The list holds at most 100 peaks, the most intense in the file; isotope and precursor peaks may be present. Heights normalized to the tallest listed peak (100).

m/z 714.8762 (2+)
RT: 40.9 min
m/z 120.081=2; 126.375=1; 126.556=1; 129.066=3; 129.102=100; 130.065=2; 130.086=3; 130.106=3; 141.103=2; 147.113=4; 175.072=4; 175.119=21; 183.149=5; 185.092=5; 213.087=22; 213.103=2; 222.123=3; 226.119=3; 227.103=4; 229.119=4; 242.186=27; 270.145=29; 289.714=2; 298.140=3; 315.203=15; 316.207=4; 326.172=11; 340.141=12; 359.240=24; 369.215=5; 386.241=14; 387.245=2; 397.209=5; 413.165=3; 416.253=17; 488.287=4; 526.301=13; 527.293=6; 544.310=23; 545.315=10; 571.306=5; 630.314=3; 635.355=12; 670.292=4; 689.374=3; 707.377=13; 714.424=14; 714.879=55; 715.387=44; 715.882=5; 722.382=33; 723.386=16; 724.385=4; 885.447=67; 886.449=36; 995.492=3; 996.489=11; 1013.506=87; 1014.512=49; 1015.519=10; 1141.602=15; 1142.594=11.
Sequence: SSLKQYSFEALR, 99%
Chemical formula: C64H101N17O20
Precursor error: -2.1 ppm
Intensity explained: 69%
Bond coverage: 9 of 11
Protein match: Volume-regulated anion channel subunit LRRC8B (LRRC8B, Q6P9F7)
Protein's organism: Homo sapiens
What each peak is: 120.081 immonium F; 175.072 b2; 175.119 y1; 242.186 internal LK; 270.145 b3-18; 359.240 y3; 416.253 b4; 488.287 y4; 526.301 b5-18; 544.310 b5; 545.315 b5 13C; 571.306 y9(2+); 635.355 y5; 707.377 b6; 714.879 precursor(2+); 715.387 precursor(2+) 13C; 715.882 precursor(2+) 13C2; 722.382 y6; 723.386 y6 13C; 724.385 y6 13C2; 885.447 y7; 886.449 y7 13C; 995.492 y8-18; 996.489 y8-17; 1013.506 y8; 1014.512 y8 13C; 1015.519 y8 13C2; 1141.602 y9

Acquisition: The sample under study is from Homo sapiens. For digestion, trypsin was used. Fragmentation was done with HCD.